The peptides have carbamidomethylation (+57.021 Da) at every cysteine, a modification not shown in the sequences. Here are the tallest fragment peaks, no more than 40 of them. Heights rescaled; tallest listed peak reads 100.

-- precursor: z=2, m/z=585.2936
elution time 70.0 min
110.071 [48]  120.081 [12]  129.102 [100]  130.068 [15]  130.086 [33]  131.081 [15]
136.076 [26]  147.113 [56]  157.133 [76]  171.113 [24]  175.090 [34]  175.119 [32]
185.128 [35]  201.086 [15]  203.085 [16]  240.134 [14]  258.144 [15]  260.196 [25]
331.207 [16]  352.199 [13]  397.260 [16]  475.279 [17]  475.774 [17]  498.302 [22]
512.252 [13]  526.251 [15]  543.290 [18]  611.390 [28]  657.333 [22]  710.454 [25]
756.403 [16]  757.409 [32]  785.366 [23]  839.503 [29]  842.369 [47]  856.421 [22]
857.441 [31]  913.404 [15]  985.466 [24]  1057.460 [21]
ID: ALEAMKDYTK (confidence 0.75); else other (confidence 0.25)
Precursor neutral mass: 1168.573 Da
Identified fragments: y1-H2O 129.10, a2 157.13, y1 147.11, b2 185.13, y1-NH3 130.09, immonium Y 136.08, y8 985.47, y7 856.42, y4 526.25

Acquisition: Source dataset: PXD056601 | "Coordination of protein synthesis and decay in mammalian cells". Species sampled: Mus musculus. Digestion enzyme: trypsin. Precursors were fragmented using HCD; instrument: Orbitrap Exploris 480.